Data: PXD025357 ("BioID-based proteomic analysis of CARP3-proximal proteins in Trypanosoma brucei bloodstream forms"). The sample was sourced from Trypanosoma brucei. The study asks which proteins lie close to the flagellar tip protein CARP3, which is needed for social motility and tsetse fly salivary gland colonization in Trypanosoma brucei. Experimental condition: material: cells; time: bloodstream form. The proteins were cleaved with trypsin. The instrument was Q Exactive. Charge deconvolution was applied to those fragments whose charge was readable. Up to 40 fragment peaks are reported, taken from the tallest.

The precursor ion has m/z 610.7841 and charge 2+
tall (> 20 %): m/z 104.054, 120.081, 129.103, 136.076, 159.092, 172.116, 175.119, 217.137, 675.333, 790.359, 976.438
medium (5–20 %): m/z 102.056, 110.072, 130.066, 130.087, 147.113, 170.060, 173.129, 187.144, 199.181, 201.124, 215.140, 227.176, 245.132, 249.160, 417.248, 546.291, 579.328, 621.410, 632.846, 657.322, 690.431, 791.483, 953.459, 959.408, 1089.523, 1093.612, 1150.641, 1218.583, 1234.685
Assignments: imm. E (102.056) | imm. M (104.054) | imm. W (159.092) | y1 (175.119) | a2 (217.137) | b2 (245.132) | y3 (417.248) | y4 (546.291) | y5-H2O (657.322) | y5 (675.333) | y6 (790.359) | y7-NH3 (959.408) | y7 (976.438) | y8 (1089.523)
Match: MLWDEELER (confident, 99%)
Mods: none | Formula: C53H81N13O18S | Monoisotopic mass: 1219.5543 Da | Error: -0.6 ppm | Explained intensity: 56% | Protein: Uncharacterized protein (Tb04.1D20.520, Q57Y08) | Position in protein: 72-80 | Observed mass: 1219.554 Da | Residues whose order the peaks leave open: L7-E8